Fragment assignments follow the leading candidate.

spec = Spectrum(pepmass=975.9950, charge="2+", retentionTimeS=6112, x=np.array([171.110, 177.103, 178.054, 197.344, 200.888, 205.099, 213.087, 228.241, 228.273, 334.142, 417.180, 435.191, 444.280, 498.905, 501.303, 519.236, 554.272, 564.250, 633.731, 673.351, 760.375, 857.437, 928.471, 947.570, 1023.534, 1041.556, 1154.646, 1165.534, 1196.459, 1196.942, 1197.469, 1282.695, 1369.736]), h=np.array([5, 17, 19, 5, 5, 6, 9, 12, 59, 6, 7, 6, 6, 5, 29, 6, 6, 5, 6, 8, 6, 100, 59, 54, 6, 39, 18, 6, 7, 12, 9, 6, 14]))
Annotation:
m/z 177.103: a2
m/z 205.099: b2
m/z 334.142: b3
m/z 417.180: b4-18
m/z 435.191: b4
m/z 444.280: y4
m/z 501.303: y5
m/z 564.250: b5-18
m/z 673.351: y7
m/z 760.375: y8
m/z 857.437: y9
m/z 928.471: y10
m/z 1023.534: b9
m/z 1041.556: y11
m/z 1154.646: y12
m/z 1282.695: y13
m/z 1369.736: y14
Matches: {"GFETFSQILAPSGDGPSLK": "99%"}
Mods: none
Elemental formula: C88H135N21O29
Calculated mass: 1949.9735 Da
Bonds covered: 13 of 18
Observed mass: 1949.975 Da
Order taken from the database: G1-F2, G13-D14, P16-K19

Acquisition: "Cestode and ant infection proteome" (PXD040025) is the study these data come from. Organism(s): Temnothorax nylanderi. Haemolymph in ammonium bicarbonate, reduced (DTT), alkylated (iodoacetamide), LysC/trypsin digested, C18 StageTip; nanoLC 50 cm C18, 90 min gradient, Orbitrap Exploris 480 Top20 DDA with HCD. Proteins were cut into peptides with trypsin. Frag. method: HCD.